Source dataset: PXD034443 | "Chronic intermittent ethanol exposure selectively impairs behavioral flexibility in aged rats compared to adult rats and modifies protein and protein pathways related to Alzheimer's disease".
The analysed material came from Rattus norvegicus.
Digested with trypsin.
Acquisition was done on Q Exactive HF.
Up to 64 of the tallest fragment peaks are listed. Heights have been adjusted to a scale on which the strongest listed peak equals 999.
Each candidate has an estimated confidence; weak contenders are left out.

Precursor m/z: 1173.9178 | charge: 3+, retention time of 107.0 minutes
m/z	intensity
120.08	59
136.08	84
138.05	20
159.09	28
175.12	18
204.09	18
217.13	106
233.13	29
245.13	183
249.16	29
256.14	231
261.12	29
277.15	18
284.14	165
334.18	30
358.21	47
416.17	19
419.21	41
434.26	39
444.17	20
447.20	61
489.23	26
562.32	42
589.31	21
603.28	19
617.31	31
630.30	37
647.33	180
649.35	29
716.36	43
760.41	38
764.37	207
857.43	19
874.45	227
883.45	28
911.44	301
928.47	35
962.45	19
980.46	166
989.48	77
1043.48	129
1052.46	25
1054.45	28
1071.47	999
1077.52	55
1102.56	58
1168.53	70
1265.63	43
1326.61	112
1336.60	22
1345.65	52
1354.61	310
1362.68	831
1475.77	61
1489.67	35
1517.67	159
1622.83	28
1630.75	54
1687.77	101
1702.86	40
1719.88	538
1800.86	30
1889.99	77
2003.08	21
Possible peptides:
- [TMTpro]-EQSDFC[Carbamidomethyl]PWYIGLPFIPYLDNLPNFNR - secure
Precursor mass error: +0.6 ppm | Intensity explained: 94% | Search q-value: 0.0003 | Source protein: G1 to S phase transition 1 (Gspt1, M0RC00) | Protein positions: 408-433 | Precursor neutral mass: 3518.732 Da
Annotation:
1071.47: b6
1362.68: y11
1719.88: y14
1354.61: b8
911.44: b5
256.14: internal PW-28
874.45: y7
764.37: b4
245.13: internal PF
647.33: y5
284.14: internal PW
1517.67: b9
1043.48: a6
1326.61: a8
217.13: internal PF-28
1687.77: b11
136.08: immonium Y
989.48: y8
1889.99: y16
1168.53: b7
1475.77: y12
447.20: internal PWY
120.08: immonium F
1102.56: y9
1630.75: b10
1345.65: y11-17
358.21: internal LPF
716.36: internal PYLDNL
1265.63: y10
562.32: b2
419.21: y3-17
1702.86: y14-17
434.26: b1
760.41: y6
630.30: y5-17
1489.67: a9
617.31: internal PWYIG
1800.86: b12
334.18: internal YIG
249.16: internal YI-28
649.35: b3
233.13: internal PY-28
261.12: internal PY
1622.83: y13
883.45: a5
1054.45: b6-17
159.09: immonium W
489.23: internal PYLD
1336.60: b8-18
2003.08: y17
444.17: internal C[Carbamidomethyl]PW
603.28: internal PYLDN
857.43: y7-17
175.12: y1
277.15: internal YI